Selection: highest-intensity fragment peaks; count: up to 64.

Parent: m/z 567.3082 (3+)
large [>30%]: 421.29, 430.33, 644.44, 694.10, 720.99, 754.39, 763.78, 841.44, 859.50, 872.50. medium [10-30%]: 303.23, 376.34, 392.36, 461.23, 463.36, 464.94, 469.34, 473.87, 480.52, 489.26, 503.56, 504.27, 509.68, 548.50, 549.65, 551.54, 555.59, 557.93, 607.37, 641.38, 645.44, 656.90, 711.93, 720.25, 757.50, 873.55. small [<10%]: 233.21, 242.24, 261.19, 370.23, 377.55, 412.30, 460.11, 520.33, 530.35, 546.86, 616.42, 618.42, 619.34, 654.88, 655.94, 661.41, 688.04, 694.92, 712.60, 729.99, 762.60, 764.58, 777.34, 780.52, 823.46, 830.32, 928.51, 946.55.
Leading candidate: IQQVGDISPTVVAGGMK (confidence 99%)
PTMs: none
Molecular formula: C73H126N20O24S
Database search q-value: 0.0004
Protein: Flagellar motor protein MotA (BatF92_33570, A0A0P0FB67)
Position in protein: 197-213
Species: Bacteroides thetaiotaomicron
Neutral mass: 1698.903 Da
Residues the ladder does not order: I1-Q2, G5-D6
Peaks accounted for:
392.36: y4+
463.36: y5+
661.41: y7+
762.60: y8+
859.50: y9+
430.33: y9++
946.55: y10+
473.87: y10++
530.35: y11++
616.42: y13++
729.99: y15++
242.24: b2+
370.23: b3+
469.34: b4+
641.38: b6+
754.39: b7+
841.44: b8+
421.29: b8++
520.33: b10++
619.34: b12++
654.88: b13++
711.93: b15++
777.34: b16++
261.19: y2-NH3+
823.46: b8-H2O+
412.30: b8-H2O++

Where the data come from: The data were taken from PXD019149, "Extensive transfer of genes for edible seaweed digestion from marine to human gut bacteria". The origin of the sample is Bacteroides thetaiotaomicron. Cells harvested in mid-exponential phase; soluble proteome by sonication, then SDS-PAGE with 10 gel slices and trypsin digestion; nano-UPLC C18 reversed-phase on LTQ-Orbitrap. Sample details: strain: 3731. Protease for the digest: trypsin. Instrument: LTQ Orbitrap Classic; fragmentation: CID. Fragment tolerance: 0.5 m/z.